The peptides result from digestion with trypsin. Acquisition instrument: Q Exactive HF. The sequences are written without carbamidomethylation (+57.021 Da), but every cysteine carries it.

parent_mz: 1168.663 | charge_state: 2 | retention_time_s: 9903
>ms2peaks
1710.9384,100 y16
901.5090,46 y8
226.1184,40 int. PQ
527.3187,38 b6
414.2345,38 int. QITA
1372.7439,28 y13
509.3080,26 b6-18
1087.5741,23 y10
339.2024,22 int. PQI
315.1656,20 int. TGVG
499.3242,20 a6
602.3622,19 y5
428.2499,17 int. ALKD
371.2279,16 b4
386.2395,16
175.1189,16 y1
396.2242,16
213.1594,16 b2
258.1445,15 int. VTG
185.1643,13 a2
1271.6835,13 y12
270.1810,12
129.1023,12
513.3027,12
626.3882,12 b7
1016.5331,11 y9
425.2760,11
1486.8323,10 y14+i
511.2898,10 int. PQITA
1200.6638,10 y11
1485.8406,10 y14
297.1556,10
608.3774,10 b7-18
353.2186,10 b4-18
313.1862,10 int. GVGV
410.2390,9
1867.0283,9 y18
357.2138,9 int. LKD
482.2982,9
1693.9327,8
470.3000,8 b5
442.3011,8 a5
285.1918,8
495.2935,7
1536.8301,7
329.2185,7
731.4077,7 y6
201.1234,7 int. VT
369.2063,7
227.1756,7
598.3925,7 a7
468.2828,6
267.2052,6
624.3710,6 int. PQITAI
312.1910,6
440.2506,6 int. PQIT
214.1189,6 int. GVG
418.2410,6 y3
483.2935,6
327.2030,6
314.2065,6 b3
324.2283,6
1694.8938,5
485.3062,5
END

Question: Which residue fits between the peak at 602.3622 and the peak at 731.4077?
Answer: Gap 129.0455: glutamate (E), residue mass 129.0426.

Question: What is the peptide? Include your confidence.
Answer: IVTGVGVPQITAIADAVEALKDR (confidence 99%)

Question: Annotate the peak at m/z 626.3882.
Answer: The annotation at m/z 626.3882 is b7, which stands for the first 7 residues (IVTGVGV), charge 1+.

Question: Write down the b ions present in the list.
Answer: b2, b3, b4, b5, b6 and b7.

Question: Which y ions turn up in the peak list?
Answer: y1, y3, y5, y6, y8, y9, y10, y11, y12, y13, y14, y16 and y18.

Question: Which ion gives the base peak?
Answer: The ion y16 gives the peak at m/z 1710.9384; it corresponds to the last 16 residues (PQITAIADAVEALKDR), charge 1+.